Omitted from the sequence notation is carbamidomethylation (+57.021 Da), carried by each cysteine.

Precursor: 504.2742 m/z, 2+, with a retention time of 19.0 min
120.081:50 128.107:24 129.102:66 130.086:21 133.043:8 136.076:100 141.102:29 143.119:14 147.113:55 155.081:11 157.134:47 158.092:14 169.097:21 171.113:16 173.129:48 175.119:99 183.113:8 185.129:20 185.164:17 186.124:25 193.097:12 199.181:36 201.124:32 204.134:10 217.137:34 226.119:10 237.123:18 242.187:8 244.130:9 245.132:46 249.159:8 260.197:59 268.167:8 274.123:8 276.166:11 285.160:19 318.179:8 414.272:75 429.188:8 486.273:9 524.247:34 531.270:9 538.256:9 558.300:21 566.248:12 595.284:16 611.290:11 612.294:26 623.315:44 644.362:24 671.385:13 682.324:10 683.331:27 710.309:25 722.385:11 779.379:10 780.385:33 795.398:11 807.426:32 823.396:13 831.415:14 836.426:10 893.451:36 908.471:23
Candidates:
* VTYTEPGLK - 99%
Modified residues: none
Chemical formula: C46H74N10O15
Calculated mass: 1006.5335 Da
Error: +0.3 ppm
Share of listed intensity explained: 35%
Backbone bonds with an ion: 6 of 8
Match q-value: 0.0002
Measured neutral mass: 1006.534 Da
Stretches of unproven order: T4-E5, P6-G7
Matched peaks:
  147.113 y1 +K
  260.197 y2 +L
  414.272 y4 +PG
  644.362 y6 +TE
  807.426 y7 +Y
  908.471 y8 +T
  201.124 b2 +VT
  129.102 y1-H2O
  130.086 y1-NH3
  242.187 y2-H2O
  183.113 b2-H2O
  173.129 a2
  268.167 int(PGL)
  136.076 Imm-Y

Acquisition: Digestion was done with trypsin. Data were collected with HCD fragmentation on Q Exactive HF.